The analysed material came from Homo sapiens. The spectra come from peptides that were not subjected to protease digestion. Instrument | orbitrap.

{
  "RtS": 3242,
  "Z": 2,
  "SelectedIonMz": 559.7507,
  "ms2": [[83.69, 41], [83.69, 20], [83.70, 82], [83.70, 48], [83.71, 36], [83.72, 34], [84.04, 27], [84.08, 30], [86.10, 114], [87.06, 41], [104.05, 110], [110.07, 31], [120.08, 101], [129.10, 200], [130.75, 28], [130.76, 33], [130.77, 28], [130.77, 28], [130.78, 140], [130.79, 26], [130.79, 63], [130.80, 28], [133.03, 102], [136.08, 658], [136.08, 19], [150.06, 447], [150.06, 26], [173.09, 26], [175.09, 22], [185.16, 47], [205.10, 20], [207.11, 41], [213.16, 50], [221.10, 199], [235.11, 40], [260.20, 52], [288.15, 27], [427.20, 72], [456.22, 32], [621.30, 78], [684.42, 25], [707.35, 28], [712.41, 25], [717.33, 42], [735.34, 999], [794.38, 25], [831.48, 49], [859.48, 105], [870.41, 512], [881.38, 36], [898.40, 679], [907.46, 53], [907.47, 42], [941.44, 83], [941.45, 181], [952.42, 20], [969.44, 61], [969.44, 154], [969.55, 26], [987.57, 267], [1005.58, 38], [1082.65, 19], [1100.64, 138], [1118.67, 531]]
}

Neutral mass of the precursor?
In daltons, 1117.487, from (m/z − 1.00728) × 2.

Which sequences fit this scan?
#1 ERTSFNYAM, probability 99%

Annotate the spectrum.
y1 = 150.06; y2 = 221.10; b5 = 621.30; b6 = 735.34; b7 = 898.40; b8 = 969.44; b4-H2O = 456.22; b6-H2O = 717.33; b7-NH3 = 881.38; b8-NH3 = 952.42; a6 = 707.35; a7 = 870.41; a8 = 941.45; SF-CO internal = 207.11; SF internal = 235.11; imm(E-H2O) = 84.04; imm(N) = 87.06; imm(M) = 104.05; imm(F) = 120.08; imm(Y) = 136.08